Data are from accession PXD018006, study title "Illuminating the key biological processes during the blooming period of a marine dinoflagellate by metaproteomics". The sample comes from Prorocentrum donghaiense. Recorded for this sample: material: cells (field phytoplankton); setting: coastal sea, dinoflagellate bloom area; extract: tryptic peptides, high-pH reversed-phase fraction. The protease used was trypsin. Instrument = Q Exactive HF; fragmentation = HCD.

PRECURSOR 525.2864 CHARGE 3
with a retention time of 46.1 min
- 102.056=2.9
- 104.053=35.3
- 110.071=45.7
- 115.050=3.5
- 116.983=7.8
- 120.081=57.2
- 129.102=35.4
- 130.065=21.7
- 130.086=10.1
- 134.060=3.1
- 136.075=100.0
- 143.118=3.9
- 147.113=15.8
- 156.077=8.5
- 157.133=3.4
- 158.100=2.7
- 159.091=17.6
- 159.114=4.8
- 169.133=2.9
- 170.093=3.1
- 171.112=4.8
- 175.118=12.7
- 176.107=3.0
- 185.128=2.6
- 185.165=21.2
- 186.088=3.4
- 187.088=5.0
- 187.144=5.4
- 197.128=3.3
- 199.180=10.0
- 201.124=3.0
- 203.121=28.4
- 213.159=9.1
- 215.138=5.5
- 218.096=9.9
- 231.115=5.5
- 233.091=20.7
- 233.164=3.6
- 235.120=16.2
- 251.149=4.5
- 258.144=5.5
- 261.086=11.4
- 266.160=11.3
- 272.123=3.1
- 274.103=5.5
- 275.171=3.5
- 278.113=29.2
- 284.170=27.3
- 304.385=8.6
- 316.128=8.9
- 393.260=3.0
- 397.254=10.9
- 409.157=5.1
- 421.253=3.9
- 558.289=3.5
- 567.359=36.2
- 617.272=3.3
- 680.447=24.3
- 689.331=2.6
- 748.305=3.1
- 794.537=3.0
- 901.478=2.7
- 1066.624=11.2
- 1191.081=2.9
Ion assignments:
m/z 147.11: y1 +K
m/z 284.17: y2 +H
m/z 397.25: y3 +I
m/z 567.36: y5 +GI
m/z 680.45: y6 +I
m/z 1066.62: y10
m/z 278.11: b2 +YN
m/z 409.16: b3 +M
m/z 129.10: y1-H2O
m/z 130.09: y1-NH3
m/z 266.16: y2-H2O
m/z 261.09: b2-NH3
m/z 143.12: internal IG-CO
m/z 171.11: internal IG
m/z 187.14: internal TL-CO
m/z 197.13: internal TL-H2O
m/z 203.12: internal MV-CO
m/z 215.14: internal TL
m/z 231.12: internal MV
m/z 251.15: internal IH
m/z 272.12: internal VGD
m/z 274.10: internal GDT
m/z 421.25: internal GIIH
m/z 104.05: imm M
m/z 110.07: imm H
m/z 136.08: imm Y
What it could be:
- YNMVGDTLIGIIHK (prob. 0.50)
- YNMVGDTLLGIIHK (prob. 0.50)
Neutral mass: 1572.837 Da